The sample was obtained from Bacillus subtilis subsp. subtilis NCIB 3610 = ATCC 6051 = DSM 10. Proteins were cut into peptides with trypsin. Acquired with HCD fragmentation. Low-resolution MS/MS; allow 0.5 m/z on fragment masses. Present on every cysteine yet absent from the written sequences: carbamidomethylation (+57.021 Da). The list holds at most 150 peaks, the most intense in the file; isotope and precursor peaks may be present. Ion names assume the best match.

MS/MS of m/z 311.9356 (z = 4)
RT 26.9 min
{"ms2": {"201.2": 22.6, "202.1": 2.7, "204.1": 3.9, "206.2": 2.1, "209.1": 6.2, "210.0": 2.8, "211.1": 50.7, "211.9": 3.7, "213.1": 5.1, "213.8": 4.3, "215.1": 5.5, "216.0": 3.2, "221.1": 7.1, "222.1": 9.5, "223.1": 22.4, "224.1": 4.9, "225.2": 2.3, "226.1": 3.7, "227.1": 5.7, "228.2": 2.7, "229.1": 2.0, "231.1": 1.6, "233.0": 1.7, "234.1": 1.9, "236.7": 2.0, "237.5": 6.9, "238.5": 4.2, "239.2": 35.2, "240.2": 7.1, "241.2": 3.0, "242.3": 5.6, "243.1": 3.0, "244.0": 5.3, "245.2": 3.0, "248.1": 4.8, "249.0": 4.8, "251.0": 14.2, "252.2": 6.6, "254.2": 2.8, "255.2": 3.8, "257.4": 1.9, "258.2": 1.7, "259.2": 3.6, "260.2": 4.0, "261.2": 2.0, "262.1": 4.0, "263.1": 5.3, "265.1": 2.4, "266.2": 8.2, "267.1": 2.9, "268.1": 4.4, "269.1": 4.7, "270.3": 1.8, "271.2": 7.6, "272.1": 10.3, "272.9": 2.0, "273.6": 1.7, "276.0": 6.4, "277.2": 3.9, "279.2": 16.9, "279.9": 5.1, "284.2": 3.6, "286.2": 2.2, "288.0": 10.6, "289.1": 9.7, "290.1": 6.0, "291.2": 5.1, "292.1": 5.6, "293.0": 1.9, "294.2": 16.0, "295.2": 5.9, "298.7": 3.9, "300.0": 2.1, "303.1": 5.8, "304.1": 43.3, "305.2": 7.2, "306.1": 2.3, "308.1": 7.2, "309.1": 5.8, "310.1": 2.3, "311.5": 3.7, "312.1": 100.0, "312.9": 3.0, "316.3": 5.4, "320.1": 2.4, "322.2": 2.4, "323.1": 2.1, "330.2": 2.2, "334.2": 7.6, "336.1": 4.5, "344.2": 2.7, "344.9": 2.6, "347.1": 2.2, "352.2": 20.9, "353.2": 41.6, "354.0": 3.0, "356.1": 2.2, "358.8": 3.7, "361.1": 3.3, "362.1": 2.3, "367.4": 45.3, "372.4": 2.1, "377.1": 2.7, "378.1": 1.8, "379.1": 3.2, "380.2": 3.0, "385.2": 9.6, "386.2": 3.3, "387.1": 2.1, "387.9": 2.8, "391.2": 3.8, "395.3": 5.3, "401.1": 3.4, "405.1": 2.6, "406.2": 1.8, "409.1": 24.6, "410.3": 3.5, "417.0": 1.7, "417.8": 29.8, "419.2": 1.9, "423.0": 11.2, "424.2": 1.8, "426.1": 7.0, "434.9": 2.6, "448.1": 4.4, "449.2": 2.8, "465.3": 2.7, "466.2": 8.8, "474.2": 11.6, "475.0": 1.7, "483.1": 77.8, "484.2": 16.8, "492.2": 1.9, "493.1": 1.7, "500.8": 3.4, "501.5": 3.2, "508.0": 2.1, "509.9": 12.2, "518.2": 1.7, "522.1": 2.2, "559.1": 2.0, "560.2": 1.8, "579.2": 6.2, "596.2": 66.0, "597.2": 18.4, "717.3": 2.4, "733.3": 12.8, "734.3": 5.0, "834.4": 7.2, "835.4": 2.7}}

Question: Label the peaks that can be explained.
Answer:
* 426.1 = y3 +HNR
* 483.1 = y4 +G
* 596.2 = y5 +I
* 733.3 = y6 +H
* 367.4 = y6²⁺
* 834.4 = y7 +T
* 417.8 = y7²⁺
* 474.2 = y8²⁺ +L
* 509.9 = y9²⁺ +A
* 227.1 = b2 +II
* 271.2 = y2-H2O
* 272.1 = y2-NH3
* 484.2 = y4 iso1
* 597.2 = y5 iso1
* 734.3 = y6 iso1
* 835.4 = y7 iso1

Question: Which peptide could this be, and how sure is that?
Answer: IIALTHIGHNR
Probability: 0.99
Lower-ranked matches: none

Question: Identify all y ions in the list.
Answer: y3, y4, y5, y6, y7, y8 and y9.

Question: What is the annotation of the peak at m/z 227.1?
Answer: It is b2 at m/z 227.1: the first 2 residues (II), charge 1+.

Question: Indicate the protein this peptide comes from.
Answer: Trifunctional nucleotide phosphoesterase protein YfkN (yfkN, O34313), residues 867 to 877.